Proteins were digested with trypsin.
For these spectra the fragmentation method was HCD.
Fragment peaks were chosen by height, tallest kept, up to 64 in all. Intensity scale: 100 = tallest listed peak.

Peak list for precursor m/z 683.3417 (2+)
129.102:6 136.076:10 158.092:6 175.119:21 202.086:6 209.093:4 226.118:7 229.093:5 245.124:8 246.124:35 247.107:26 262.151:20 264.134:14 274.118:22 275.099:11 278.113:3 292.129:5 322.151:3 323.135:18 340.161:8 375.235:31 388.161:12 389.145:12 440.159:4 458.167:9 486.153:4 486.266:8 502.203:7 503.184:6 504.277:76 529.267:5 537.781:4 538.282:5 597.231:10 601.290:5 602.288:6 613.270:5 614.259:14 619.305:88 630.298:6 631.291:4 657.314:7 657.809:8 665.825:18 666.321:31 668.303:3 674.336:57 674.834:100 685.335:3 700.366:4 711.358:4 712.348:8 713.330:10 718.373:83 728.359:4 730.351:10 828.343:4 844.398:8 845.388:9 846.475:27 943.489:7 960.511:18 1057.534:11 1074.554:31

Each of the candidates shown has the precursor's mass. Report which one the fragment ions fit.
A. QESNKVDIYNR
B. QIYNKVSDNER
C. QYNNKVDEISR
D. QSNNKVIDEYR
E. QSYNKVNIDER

(C)
The b and y ions that match come to 2 for A, 2 for B, 11 for C, 2 for D and 2 for E.

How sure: very high, 99%
Peak assignments:
175.119  y1
262.151  y2
375.235  y3
504.277  y4
619.305  y5
718.373  y6
846.475  y7
960.511  y8
1074.554  y9
537.781  y9²⁺
292.129  b2
158.092  y1-NH3
245.124  y2-NH3
486.266  y4-H2O
601.290  y5-H2O
700.366  y6-H2O
943.489  y8-NH3
1057.534  y9-NH3
529.267  y9-NH3²⁺
274.118  b2-H2O
275.099  b2-NH3
388.161  b3-H2O
389.145  b3-NH3
502.203  b4-H2O
503.184  b4-NH3
630.298  b5-H2O
730.351  b6-NH3
844.398  b7-H2O
264.134  a2
674.336  p-H2O²⁺
674.834  p-NH3²⁺
229.093  internal-NN
278.113  internal-YN
136.076  immonium Y
538.282  y9²⁺ isotope